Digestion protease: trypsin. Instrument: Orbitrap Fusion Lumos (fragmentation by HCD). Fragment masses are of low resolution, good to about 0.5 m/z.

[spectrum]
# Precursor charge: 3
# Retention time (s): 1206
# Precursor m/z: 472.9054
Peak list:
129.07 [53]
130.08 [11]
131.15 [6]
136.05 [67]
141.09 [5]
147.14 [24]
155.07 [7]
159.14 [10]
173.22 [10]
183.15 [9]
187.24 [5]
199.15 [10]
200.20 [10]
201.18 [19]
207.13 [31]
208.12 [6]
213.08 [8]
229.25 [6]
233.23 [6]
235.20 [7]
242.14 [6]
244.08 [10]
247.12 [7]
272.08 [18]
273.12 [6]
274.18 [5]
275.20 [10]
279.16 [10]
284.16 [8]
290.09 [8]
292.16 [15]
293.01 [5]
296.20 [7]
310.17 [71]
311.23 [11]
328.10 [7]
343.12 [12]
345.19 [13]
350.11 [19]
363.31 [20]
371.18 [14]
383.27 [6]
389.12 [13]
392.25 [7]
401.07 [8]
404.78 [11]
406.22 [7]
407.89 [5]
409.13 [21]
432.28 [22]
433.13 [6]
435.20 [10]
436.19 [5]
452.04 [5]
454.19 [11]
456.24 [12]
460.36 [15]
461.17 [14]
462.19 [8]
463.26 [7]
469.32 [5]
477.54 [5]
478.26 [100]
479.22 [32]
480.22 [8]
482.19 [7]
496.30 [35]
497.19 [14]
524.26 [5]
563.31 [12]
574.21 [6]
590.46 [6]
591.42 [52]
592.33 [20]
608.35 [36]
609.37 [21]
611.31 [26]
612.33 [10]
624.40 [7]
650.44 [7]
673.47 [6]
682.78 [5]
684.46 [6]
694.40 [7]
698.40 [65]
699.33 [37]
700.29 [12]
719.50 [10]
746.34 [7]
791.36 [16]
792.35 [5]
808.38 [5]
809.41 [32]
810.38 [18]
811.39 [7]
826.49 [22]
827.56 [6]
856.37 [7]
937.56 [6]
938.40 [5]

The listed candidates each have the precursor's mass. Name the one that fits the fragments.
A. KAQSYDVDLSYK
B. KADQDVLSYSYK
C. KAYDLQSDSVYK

C, which is KAYDLQSDSVYK.

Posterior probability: 0.99
Annotated peaks:
m/z 129.07: y1-H2O
m/z 136.05: Y immonium
m/z 147.14: y1
m/z 183.15: b2-NH3
m/z 292.16: y2-H2O
m/z 296.20: b5++
m/z 310.17: y2
m/z 345.19: b3-H2O
m/z 363.31: b3
m/z 392.25: y3-NH3
m/z 409.13: y3
m/z 478.26: b4
m/z 479.22: b4 iso1
m/z 496.30: y4
m/z 497.19: y4 iso1
m/z 563.31: a5
m/z 591.42: b5
m/z 592.33: b5 iso1
m/z 611.31: y5
m/z 612.33: y5 iso1
m/z 698.40: y6
m/z 699.33: y6 iso1
m/z 719.50: b6
m/z 808.38: y7-H2O
m/z 826.49: y7
m/z 827.56: y7 iso1